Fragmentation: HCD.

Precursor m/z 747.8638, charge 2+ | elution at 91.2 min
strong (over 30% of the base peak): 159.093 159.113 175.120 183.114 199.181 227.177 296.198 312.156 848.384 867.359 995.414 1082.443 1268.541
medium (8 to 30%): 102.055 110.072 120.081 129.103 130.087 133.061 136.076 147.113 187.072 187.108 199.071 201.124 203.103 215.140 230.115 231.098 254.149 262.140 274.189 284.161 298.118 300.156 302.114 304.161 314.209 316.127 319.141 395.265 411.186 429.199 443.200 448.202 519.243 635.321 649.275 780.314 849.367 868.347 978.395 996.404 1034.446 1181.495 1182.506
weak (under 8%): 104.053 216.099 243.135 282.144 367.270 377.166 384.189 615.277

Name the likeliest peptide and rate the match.
- LLSVSQSMSEEER: 0.99

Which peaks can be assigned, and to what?
mz,ion
175.120,y1 +R
304.161,y2 +E
649.275,y5 +SEE
780.314,y6 +M
867.359,y7 +S
995.414,y8 +Q
1082.443,y9 +S
1181.495,y10 +V
1268.541,y11 +S
227.177,b2 +LL
314.209,b3 +S
978.395,y8-NH3
296.198,b3-H2O
395.265,b4-H2O
199.181,a2
159.113,int SV-CO
183.114,int LS-H2O
187.108,int SV
201.124,int LS
216.099,int SQ
102.055,E immonium
104.053,M immonium